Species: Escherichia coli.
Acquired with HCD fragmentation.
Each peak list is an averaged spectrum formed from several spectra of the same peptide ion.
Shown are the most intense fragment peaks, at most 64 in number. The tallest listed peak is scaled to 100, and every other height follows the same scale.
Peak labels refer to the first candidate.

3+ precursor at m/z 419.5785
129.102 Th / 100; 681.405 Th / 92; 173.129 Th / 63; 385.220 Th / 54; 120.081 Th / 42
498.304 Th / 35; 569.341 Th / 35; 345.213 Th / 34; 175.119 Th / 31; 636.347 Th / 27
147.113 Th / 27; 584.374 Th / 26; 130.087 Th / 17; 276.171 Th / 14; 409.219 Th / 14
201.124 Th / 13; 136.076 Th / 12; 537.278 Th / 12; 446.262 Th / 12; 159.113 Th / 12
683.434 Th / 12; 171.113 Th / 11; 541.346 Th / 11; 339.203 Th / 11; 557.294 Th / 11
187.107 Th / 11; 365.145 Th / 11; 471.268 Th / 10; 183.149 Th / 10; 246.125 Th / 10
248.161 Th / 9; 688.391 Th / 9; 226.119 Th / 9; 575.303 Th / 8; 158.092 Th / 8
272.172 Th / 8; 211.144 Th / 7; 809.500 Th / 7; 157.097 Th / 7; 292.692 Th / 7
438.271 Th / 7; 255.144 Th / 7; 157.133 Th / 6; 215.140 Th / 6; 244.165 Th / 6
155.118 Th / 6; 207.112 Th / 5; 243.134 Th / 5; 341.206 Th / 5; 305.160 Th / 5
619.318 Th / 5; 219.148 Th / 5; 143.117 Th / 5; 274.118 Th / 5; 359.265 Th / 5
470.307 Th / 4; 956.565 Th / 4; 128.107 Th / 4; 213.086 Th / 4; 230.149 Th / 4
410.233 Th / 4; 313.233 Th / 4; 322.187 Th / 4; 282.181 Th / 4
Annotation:
y1 147.113
y2 248.161
y3 345.213
y4 446.262
y5 575.303
y6 688.391
b3 385.220
b4 498.304
b5 569.341
y1-H2O 129.102
y1-NH3 130.087
y2-H2O 230.149
y5-H2O 557.294
b5-H2O 2+ 276.171
a4 470.307
a5 541.346
Ranked matches:
  RLDLALETPTK: near certain, 99%
Calculated monoisotopic mass: 1255.7136 Da
Explained intensity: 39%
Bonds covered: 8 of 10
Stretches of unproven order: R1-D3